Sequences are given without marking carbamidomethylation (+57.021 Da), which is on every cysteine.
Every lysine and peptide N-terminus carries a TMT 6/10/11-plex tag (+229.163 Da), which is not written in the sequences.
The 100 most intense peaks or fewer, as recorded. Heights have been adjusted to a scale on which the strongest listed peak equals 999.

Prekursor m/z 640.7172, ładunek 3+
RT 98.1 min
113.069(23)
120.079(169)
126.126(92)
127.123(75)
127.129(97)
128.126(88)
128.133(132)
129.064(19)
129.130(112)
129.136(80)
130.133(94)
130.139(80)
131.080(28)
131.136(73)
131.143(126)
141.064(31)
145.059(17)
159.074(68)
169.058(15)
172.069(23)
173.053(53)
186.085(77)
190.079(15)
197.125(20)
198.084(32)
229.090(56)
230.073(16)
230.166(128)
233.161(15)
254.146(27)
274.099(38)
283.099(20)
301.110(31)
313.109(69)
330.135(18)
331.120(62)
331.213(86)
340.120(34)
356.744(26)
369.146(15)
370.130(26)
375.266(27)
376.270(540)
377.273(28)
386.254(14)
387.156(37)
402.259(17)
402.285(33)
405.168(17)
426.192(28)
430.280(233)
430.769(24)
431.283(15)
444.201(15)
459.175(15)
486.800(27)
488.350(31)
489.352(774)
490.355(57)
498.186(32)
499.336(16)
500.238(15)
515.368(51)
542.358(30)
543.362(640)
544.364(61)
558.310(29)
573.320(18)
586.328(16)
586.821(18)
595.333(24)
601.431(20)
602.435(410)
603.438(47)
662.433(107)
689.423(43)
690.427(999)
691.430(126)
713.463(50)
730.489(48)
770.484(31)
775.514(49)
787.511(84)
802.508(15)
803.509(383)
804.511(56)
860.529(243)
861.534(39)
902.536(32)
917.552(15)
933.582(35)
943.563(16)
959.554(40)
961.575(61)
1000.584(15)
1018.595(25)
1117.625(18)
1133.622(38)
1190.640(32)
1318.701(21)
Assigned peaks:
376.270: y1 +K
489.352: y2 +L
602.435: y3 +L
730.489: y4 +Q
787.511: y5 +G
902.536: y6 +D
959.554: y7 +G
1117.625: y9 +GT
331.213: b1 +T
430.280: b2 +V
543.362: b3 +L
690.427: b4 +F
803.509: b5 +L
860.529: b6 +G
961.575: b7 +T
1018.595: b8 +G
1133.622: b9 +D
1190.640: b10 +G
1318.701: b11 +Q
713.463: y4-NH3
770.484: y5-NH3
943.563: b7-H2O
1000.584: b8-H2O
402.285: a2
515.368: a3
662.433: a4
775.514: a5
933.582: a7
131.080: int GT-CO
141.064: int GT-H2O
145.059: int GD-CO
159.074: int GT
173.053: int GD
186.085: int GQ
230.073: int GDG
274.099: int TGD
301.110: int DGQ
331.120: int GTGD
120.079: immonium F
230.166: tag ion
126.126: reporter ion
127.123: reporter ion
127.129: reporter ion
128.126: reporter ion
128.133: reporter ion
129.130: reporter ion
129.136: reporter ion
130.133: reporter ion
130.139: reporter ion
131.136: reporter ion
131.143: reporter ion
377.273: y1 isotope
431.283: b2 isotope
490.355: y2 isotope
544.364: b3 isotope
603.438: y3 isotope
691.430: b4 isotope
804.511: b5 isotope
861.534: b6 isotope
Top candidate: TVLFLGTGDGQLLK
Certainty: confident, 99%
Monoisotopic mass: 1919.1497 Da | Mass error: -10.4 ppm | Share of listed intensity explained: 88% | Source protein: Plexin-C1 (Plxnc1, Q9QZC2) | Residues: 388-401

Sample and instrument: Derived from Mus musculus. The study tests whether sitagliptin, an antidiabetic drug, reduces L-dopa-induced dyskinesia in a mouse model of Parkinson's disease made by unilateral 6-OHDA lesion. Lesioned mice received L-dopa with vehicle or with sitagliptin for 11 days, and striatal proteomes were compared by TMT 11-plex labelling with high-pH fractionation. Sample details: run type: fraction series; material: striatum; mixed conditions: vehicle + L-dopa and sitagliptin + L-dopa; fraction: fraction 01. The proteins underwent trypsin digestion. Instrument used: Orbitrap Exploris 240. Fragmentation used: HCD.